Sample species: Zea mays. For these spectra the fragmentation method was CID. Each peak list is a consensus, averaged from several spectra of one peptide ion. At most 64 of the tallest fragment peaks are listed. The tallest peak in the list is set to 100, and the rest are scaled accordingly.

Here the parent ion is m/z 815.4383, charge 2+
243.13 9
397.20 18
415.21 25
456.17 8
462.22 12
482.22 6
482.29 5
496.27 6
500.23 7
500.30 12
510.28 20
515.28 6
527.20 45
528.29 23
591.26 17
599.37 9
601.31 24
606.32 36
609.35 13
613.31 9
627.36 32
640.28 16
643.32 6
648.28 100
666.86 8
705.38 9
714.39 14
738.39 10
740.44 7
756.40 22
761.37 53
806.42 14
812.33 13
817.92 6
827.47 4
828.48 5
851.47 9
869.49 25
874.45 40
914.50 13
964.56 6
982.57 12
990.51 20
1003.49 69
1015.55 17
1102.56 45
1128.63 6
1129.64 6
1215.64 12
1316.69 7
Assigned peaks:
* 462.22 = y4+
* 591.26 = y5+ +E
* 648.28 = y6+ +G
* 761.37 = y7+ +L
* 874.45 = y8+ +L
* 1003.49 = y9+ +E
* 1102.56 = y10+ +V
* 1215.64 = y11+ +L
* 1316.69 = y12+ +T
* 243.13 = b2+ +LE
* 415.21 = b4+ +AT
* 528.29 = b5+ +L
* 627.36 = b6+ +V
* 756.40 = b7+ +E
* 869.49 = b8+ +L
* 982.57 = b9+ +L
* 397.20 = b4-H2O+
* 510.28 = b5-H2O+
* 609.35 = b6-H2O+
* 738.39 = b7-H2O+
* 851.47 = b8-H2O+
* 964.56 = b9-H2O+
* 500.30 = a5+
* 599.37 = a6+
* 806.42 = prec-H2O++
Putative IDs:
1. LEATLVELLGEEASR | confident
PTMs: none
Chemical formula: C70H120N18O26
Calculated mass: 1628.8621 Da
Intensity explained: 67%